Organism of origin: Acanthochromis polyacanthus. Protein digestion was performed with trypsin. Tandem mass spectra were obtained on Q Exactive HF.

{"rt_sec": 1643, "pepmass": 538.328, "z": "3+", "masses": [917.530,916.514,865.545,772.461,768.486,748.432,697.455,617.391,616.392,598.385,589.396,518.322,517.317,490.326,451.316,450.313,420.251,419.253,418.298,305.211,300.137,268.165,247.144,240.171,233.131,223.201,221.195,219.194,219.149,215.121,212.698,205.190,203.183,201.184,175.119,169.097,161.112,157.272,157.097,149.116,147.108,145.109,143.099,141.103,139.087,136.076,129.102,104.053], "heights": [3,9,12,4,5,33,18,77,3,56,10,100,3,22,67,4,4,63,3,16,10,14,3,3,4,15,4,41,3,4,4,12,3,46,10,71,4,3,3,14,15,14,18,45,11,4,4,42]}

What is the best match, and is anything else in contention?
1) (itraq8)-NVVMPAVFK(itraq8) 99%

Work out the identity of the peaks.
104.053 immonium M, 141.103 int PA-CO, 169.097 int PA, 219.149 int VF-CO, 247.144 int VF, 268.165 int PAV, 300.137 int MPA, 305.211 whole tag, 419.253 b1, 451.316 y1, 490.326 a2, 518.322 b2, 589.396 a3, 598.385 y2, 617.391 b3, 697.455 y3, 748.432 b4, 768.486 y4, 865.545 y5, 916.514 b6